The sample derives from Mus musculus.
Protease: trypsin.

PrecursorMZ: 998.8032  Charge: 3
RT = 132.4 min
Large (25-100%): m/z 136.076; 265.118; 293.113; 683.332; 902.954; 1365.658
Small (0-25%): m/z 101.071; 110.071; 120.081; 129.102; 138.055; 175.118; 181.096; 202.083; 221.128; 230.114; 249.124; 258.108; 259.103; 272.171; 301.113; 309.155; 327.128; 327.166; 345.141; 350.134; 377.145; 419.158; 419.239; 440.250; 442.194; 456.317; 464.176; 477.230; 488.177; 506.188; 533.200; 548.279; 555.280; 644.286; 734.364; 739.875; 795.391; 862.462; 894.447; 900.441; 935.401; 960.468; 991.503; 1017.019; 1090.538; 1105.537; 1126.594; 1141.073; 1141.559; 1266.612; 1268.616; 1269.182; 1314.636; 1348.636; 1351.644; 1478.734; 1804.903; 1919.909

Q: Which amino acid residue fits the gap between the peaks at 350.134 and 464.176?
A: The spacing comes out at 114.042. That corresponds to asparagine (N), residue mass 114.043.

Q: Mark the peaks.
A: 101.071: imm Q, 120.081: imm F, 136.076: imm Y, 175.118: y1, 202.083: internal-NS, 221.128: internal-TF-CO, 230.114: internal-TQ, 249.124: internal-TF, 259.103: internal-GNS, 265.118: a2, 272.171: y2, 293.113: b2, 301.113: internal-EGN, 309.155: internal-PTQ-H2O, 327.166: internal-PTQ, 350.134: b3, 419.239: y3, 440.250: internal-PTQL, 442.194: internal-DPTQ, 464.176: b4, 477.230: internal-TFID, 533.200: b5-H2O, 548.279: y4, 683.332: y10++, 734.364: y5, 739.875: y11++, 795.391: y12-NH3++, 862.462: y6, 894.447: y14-NH3++, 902.954: y14++, 960.468: y15++, 991.503: y7, 1017.019: y16++, 1090.538: y17++, 1105.537: y8, 1141.073: y18++, 1268.616: y9, 1314.636: y21-NH3++, 1348.636: y10-NH3, 1351.644: y22++, 1365.658: y10, 1478.734: y11, 1804.903: y14, 1919.909: y15

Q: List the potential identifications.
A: YEGNSYTFIDPTQLPYNEKWEFPR [0.99]

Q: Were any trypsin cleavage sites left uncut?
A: No cut occurred after K19, so the count is 1.

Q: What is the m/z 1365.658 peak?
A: m/z 1365.658, ion y10, the last 10 residues (PYNEKWEFPR), charge 1+.

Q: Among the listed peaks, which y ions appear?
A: y1, y2, y3, y4, y5, y6, y7, y8, y9, y10, y11, y14, y15, y16, y17, y18 and y22.